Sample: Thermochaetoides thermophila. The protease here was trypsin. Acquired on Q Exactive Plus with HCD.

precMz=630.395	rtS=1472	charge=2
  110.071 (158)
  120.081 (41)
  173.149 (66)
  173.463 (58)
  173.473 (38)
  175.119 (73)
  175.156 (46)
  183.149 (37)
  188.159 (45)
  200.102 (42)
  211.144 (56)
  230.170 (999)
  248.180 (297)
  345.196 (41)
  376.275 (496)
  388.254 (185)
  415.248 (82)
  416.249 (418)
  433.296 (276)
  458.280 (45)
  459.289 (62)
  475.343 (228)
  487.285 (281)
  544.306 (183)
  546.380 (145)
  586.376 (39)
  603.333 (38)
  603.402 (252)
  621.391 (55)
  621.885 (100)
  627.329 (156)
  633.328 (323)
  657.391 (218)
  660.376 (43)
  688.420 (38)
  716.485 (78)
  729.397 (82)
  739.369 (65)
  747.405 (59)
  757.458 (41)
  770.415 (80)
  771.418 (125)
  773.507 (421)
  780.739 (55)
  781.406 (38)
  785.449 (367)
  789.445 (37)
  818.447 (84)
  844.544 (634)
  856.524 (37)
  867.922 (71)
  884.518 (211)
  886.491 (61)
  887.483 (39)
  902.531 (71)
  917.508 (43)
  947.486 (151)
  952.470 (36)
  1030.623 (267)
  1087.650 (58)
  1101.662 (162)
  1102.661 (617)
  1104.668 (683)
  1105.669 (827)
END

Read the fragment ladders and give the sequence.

Converting the precursor at m/z 630.395 (2+) to neutral mass gives 1258.775 Da.

Series: y; read from: C-terminus; start: water plus a proton (19.018):
y1 376.275: +357.257 = K(+229.16)
y2 475.343: +99.068 = V
y3 603.402: +128.059 = Q
y4 716.485: +113.083 = L/I
y5 773.507: +57.022 = G
y6 844.544: +71.037 = A
MH+ minus the last y ion: 415.24 = W with the terminal +229.16

The b series is read from the N-terminus and starts from a proton (1.007):
b1 416.249: +415.242 = W with the terminal +229.16
b2 487.285: +71.036 = A
b3 544.306: +57.021 = G
b4 657.391: +113.085 = L/I
b5 785.449: +128.058 = Q
b6 884.518: +99.069 = V
From the final b ion to the full peptide (MH+, water subtracted): 357.25 = K(+229.16)

The matching peptide is [TMT6plex]-WAGLQVK[TMT6plex]; 1258.780 Da is its calculated mass. Caveat: nothing in these steps tells L from I.

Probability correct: 99%
Explained peaks: 376.275 is y1, 475.343 is y2, 603.402 is y3, 716.485 is y4, 773.507 is y5, 844.544 is y6, 416.249 is b1, 487.285 is b2, 544.306 is b3, 657.391 is b4, 785.449 is b5, 884.518 is b6, 586.376 is y3-NH3, 388.254 is a1, 459.289 is a2, 757.458 is a5, 856.524 is a6, 621.391 is p-H2O^2, 621.885 is p-NH3^2, 230.170 is cleaved tag